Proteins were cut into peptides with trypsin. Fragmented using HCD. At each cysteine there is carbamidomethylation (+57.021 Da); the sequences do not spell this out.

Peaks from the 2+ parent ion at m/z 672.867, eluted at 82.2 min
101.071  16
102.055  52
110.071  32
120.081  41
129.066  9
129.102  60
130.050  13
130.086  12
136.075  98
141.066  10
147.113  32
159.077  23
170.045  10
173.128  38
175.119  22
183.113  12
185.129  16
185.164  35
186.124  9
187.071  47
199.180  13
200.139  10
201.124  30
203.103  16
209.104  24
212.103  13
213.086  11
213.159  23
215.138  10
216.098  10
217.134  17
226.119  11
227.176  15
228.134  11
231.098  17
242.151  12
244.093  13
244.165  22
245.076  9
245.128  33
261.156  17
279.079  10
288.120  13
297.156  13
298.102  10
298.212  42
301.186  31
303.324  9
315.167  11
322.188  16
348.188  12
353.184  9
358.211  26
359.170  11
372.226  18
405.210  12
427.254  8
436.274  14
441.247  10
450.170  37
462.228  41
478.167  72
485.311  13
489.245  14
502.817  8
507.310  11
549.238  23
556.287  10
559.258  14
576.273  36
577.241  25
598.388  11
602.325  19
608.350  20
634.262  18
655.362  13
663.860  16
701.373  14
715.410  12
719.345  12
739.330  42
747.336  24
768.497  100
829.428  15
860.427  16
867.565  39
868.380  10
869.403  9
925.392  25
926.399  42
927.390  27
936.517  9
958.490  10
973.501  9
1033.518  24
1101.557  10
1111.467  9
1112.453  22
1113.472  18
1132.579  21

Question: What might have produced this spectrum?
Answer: [Gln->pyro-Glu]-QNDHVGIILAGPK 0.99

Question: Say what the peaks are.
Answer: y(1) at 147.11 | y(2) at 244.17 | y(3) at 301.19 | y(4) at 372.23 | y(5) at 485.31 | y(6) at 598.39 | y(8) at 768.50 | y(9) at 867.57 | y(10)++ at 502.82 | b(4) at 478.17 | b(5) at 577.24 | b(6) at 634.26 | b(7) at 747.34 | b(8) at 860.43 | b(9) at 973.50 | b(11) at 1101.56 | y(1)-H2O at 129.10 | y(1)-NH3 at 130.09 | y(12)-H2O++ at 608.35 | a(4) at 450.17 | a(5) at 549.24 | a(7) at 719.35 | precursor-H2O++ at 663.86 | internal-AGP at 226.12 | internal-LAG at 242.15 | internal-ILA at 298.21 | imm(Q) at 101.07 | imm(H) at 110.07

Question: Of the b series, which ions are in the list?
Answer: b4, b5, b6, b7, b8, b9 and b11.

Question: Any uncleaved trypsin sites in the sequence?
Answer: No missed cleavages.

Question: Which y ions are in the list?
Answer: y1, y2, y3, y4, y5, y6, y8, y9 and y10.